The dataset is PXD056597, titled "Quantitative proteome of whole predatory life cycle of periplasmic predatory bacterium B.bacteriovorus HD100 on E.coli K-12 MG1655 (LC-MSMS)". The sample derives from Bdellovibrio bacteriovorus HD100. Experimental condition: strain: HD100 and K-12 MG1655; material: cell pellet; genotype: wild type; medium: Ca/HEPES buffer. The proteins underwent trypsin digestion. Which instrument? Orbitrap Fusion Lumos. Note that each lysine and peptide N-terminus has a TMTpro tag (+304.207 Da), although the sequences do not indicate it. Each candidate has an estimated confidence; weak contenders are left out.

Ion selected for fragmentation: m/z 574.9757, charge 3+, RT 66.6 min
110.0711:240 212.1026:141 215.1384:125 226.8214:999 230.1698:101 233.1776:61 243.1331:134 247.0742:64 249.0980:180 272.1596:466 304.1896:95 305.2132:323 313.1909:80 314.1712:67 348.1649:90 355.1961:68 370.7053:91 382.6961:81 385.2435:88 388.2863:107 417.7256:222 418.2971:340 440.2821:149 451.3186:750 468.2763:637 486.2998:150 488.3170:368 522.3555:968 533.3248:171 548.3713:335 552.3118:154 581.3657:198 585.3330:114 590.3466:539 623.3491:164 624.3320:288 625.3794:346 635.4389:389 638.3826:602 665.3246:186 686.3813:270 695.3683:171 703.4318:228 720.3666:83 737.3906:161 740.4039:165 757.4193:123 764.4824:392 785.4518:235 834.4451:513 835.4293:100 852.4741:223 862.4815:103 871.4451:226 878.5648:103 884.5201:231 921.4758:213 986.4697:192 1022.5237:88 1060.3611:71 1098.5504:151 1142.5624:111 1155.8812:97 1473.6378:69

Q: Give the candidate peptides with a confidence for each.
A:
1. YIGVDMDHTLVR	99%

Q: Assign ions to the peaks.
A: 488.32 -> y4, 625.38 -> y5, 313.19 -> y5^2+, 740.40 -> y6, 370.71 -> y6^2+, 871.45 -> y7, 986.47 -> y8, 1142.56 -> y10, 468.28 -> b1, 581.37 -> b2, 638.38 -> b3, 852.47 -> b5, 1098.55 -> b7, 304.19 -> y5-18^2+, 440.28 -> a1, 110.07 -> immonium H, 305.21 -> cleaved tag

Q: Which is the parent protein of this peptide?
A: 5'-nucleotidase (Bd3551, Q6MHJ1), residues 18 to 29.

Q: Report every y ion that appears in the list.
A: y4, y5, y6, y7, y8 and y10.

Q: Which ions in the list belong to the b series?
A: b1, b2, b3, b5 and b7.